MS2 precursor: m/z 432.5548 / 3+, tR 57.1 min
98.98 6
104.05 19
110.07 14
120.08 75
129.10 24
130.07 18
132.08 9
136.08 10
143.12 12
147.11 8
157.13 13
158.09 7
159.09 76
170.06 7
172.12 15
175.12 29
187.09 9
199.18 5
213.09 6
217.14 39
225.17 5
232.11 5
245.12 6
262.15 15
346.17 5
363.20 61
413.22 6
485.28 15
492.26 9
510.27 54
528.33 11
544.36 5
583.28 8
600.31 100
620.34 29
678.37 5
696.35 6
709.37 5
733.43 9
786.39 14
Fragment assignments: 175.12 y(1), 262.15 y(2), 363.20 y(3), 510.27 y(4), 696.35 y(5), 485.28 b(5), 600.31 b(6), 786.39 b(7), 158.09 y(1)-NH3, 245.12 y(2)-NH3, 346.17 y(3)-NH3, 492.26 y(4)-H2O, 583.28 b(6)-NH3, 120.08 imm. F, 159.09 imm. W
Match: RLASGDWFTSR [almost certain]
PTMs: none
Error: +0.6 ppm
Matched intensity: 62%
Backbone bonds with an ion: 6 of 10
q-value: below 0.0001
Observed mass: 1294.643 Da

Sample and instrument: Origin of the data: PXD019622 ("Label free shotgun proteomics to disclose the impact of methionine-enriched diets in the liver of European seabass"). Species sampled: Dicentrarchus labrax. Conditions of this sample: material: liver; time: 85 days of feeding. Protease for the digest: trypsin. Data were collected on Q Exactive.